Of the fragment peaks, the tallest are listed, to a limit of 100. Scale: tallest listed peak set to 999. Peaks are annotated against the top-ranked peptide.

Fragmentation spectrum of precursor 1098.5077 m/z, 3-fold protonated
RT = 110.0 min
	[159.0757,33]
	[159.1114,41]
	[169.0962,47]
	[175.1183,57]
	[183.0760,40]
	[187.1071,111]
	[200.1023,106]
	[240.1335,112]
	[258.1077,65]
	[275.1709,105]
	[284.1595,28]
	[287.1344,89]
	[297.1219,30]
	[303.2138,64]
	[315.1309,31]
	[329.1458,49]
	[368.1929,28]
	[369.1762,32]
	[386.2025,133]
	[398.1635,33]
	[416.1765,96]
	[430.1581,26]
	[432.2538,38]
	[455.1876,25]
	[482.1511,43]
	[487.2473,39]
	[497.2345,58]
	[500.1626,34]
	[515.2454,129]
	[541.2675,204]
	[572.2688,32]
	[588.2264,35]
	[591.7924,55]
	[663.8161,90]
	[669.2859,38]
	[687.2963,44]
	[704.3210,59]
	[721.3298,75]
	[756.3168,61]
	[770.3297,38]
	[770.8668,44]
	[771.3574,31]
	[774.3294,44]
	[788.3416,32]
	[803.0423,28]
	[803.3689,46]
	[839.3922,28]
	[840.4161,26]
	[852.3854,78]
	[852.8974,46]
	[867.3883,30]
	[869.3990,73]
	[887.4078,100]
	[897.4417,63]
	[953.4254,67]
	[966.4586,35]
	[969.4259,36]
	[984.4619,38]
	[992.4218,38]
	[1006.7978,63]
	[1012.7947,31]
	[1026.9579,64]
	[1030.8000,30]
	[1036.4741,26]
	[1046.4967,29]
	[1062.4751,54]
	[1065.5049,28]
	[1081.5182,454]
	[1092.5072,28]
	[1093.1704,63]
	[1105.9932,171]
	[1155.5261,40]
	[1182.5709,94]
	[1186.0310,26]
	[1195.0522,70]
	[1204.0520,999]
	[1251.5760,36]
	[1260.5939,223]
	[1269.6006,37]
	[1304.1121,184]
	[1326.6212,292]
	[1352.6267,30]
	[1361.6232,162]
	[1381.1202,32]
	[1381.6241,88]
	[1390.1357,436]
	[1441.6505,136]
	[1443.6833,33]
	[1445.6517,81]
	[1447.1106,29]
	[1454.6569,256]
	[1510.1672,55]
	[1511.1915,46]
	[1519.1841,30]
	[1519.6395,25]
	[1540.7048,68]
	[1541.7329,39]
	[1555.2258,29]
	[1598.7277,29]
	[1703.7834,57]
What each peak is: y1 +R at 175.1183 | y2 +K at 303.2138 | y3 +E at 432.2538 | y7 at 840.4161 | y8 +G at 897.4417 | y10 +PS at 1081.5182 | y10²⁺ at 541.2675 | y11 +T at 1182.5709 | y11²⁺ at 591.7924 | y12 +S at 1269.6006 | y13 +G at 1326.6212 | y13²⁺ at 663.8161 | y14 +D at 1441.6505 | y14²⁺ at 721.3298 | y15²⁺ +V at 770.8668 | y16 +Y at 1703.7834 | y18²⁺ +SD at 953.4254 | y19²⁺ +F at 1026.9579 | y20²⁺ +A at 1062.4751 | y21²⁺ +S at 1105.9932 | y22²⁺ +V at 1155.5261 | y23²⁺ +P at 1204.0520 | y24²⁺ +L at 1260.5939 | y25²⁺ +S at 1304.1121 | y26²⁺ +N[Deamidated] at 1361.6232 | y27²⁺ +G at 1390.1357 | y28²⁺ +E at 1454.6569 | y29³⁺ +Q at 1012.7947 | y30³⁺ +A at 1036.4741 | b2 +VS at 187.1071 | b4 +AQ at 386.2025 | b5 +E at 515.2454 | b6 +G at 572.2688 | b7 +N[Deamidated] at 687.2963 | b8 +S at 774.3294 | b9 +L at 887.4078 | b10 +P at 984.4619 | y23-H2O²⁺ at 1195.0522 | y26-H2O²⁺ at 1352.6267 | y27-H2O²⁺ at 1381.1202 | y27-NH3²⁺ at 1381.6241 | y28-H2O²⁺ at 1445.6517 | y29-NH3²⁺ at 1510.1672 | b2-H2O at 169.0962 | b3-H2O at 240.1335 | b4-H2O at 368.1929 | b4-NH3 at 369.1762 | b5-H2O at 497.2345 | b7-H2O at 669.2859 | b8-H2O at 756.3168 | b9-H2O at 869.3990 | b10-H2O at 966.4586 | a2 at 159.1114 | a5 at 487.2473 | p-H2O³⁺ at 1092.5072 | internal-SA at 159.0757 | internal-AQ at 200.1023 | internal-QE at 258.1077 | internal-PVS at 284.1595 | internal-SAQ at 287.1344 | internal-QEG at 315.1309 | internal-AQE at 329.1458 | internal-SAQE at 416.1765 | internal-QEGN[Deamidated] at 430.1581
Match: VSAQEGN[Deamidated]SLPVSAFSDYVDGSTPSGSSAYEKR
Estimated probability: 0.99
Mods: deamidation on N7; Theoretical neutral mass: 3292.5008 Da; Organism: Enterocloster hominis; Observed mass: 3292.501 Da

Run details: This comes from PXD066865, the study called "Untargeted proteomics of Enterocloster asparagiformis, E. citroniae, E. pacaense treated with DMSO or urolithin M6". Enzyme used for proteolysis: trypsin. Instrument used: Orbitrap Fusion.